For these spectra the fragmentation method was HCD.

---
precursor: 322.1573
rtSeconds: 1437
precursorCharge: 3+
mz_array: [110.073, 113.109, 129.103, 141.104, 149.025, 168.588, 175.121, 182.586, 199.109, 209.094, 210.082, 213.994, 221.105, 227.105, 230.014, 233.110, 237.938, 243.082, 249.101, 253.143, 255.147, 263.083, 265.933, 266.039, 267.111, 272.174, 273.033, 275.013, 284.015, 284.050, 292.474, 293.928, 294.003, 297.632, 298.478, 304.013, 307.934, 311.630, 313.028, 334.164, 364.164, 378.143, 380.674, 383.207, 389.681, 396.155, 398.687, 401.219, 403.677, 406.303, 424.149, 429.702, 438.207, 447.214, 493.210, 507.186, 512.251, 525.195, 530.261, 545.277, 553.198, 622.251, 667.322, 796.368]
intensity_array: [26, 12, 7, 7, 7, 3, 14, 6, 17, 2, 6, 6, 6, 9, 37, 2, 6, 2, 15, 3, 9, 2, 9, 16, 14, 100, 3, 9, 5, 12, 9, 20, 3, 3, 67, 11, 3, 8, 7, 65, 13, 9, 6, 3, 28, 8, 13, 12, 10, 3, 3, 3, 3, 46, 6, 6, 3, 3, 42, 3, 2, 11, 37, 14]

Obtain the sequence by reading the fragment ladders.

The precursor appears at m/z 322.1573 with charge 3+; its neutral mass is 963.450 Da.

y series | from C-terminus | start H2O + H+ (19.018):
y1 175.121: +156.103 = R
y2 272.174: +97.053 = P
y3 401.219: +129.045 = E
y4 530.261: +129.042 = E
y5 667.322: +137.061 = H
y6 796.368: +129.046 = E
Last y ion to MH+: 168.09 = perhaps A + P (order unknown)

Partial sequence: {168.09}EHEEPR.

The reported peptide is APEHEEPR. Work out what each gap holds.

- AP: calculated 168.090, observed 168.09
The whole peptide comes to 963.441 Da, against 963.450 measured.

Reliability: secure, 99%
Peak annotations:
- y1 +R, 175.121
- y2 +P, 272.174
- y3 +E, 401.219
- y4 +E, 530.261
- y5 +H, 667.322
- y5++, 334.164
- y6 +E, 796.368
- y6++, 398.687
- y7++ +P, 447.214
- y7+++, 298.478
- y2-NH3, 255.147
- y3-H2O, 383.207
- y4-H2O, 512.251
- y6-H2O++, 389.681
- y7-H2O++, 438.207
- a2, 141.104
- int. PE-CO, 199.109
- int. PE-H2O, 209.094
- int. PE, 227.105
- int. EH-H2O, 249.101
- int. EH, 267.111
- int. PEH, 364.164
- int. EHE-H2O, 378.143
- int. EHE, 396.155
- int. PEHE, 493.210
- int. EHEE, 525.195
- int. PEHEE, 622.251
- imm(H), 110.073